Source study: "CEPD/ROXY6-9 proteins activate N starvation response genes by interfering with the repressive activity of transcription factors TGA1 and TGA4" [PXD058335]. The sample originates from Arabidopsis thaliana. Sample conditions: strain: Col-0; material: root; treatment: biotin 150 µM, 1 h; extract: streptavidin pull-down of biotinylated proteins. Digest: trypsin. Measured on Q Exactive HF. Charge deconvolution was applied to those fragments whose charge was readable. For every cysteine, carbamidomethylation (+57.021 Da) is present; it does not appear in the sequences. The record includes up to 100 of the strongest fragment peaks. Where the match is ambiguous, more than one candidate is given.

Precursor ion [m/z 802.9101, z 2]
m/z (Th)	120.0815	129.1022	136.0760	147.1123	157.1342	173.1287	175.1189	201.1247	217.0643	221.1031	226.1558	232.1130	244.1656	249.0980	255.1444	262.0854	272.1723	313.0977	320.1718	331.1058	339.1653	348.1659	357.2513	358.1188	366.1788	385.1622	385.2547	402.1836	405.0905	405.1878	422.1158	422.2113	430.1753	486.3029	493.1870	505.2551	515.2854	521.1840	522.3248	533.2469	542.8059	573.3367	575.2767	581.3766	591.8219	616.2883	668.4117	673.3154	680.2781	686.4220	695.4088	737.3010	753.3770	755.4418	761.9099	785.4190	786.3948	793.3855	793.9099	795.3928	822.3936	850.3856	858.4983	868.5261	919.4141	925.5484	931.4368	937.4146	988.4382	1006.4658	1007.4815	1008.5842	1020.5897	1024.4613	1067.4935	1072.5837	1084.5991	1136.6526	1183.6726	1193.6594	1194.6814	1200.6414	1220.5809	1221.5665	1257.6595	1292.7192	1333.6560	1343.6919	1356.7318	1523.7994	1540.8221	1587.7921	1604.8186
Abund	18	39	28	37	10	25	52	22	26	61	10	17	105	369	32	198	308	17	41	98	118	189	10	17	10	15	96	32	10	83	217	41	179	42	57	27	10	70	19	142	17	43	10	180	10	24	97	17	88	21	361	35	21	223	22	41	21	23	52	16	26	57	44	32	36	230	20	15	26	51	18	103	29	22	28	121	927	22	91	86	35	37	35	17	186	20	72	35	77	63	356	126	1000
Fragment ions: 175.1189 [y1 +R], 272.1723 [y2 +P], 385.2547 [y3 +L], 581.3766 [y5 +PV], 668.4117 [y6 +S], 755.4418 [y7 +S], 868.5261 [y8 +L], 925.5484 [y9 +G], 1072.5837 [y10 +M(ox)], 1200.6414 [y11 +Q], 1257.6595 [y12 +G], 1356.7318 [y13 +V], 249.0980 [b2 +(pyro)-QH], 348.1659 [b3 +V], 405.1878 [b4 +G], 533.2469 [b5 +Q], 680.2781 [b6 +M(ox)], 737.3010 [b7 +G], 850.3856 [b8 +L], 937.4146 [b9 +S], 1024.4613 [b10 +S], 1220.5809 [b12 +PV], 1333.6560 [b13 +L], 255.1444 [y2-NH3], 1008.5842 [y10-CH4SO], 591.8219 [y11-H2O++], 1193.6594 [y12-CH4SO], 616.2883 [b6-CH4SO], 919.4141 [b9-H2O], 221.1031 [a2], 320.1718 [a3], 505.2551 [a5], 822.3936 [a8], 793.9099 [precursor-H2O++], 1604.8186 [precursor], 422.2113 [internal HVGQ]
Leading candidate: (pyro)-QHVGQM(ox)GLSSPVLPR
Confidence in the match: very high, 99%
Molecular formula: C69H113N21O21S; Monoisotopic mass: 1603.8141 Da; Mass error: -5.2 ppm; Bond coverage: 12 of 14; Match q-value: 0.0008; Measured neutral mass: 1603.806 Da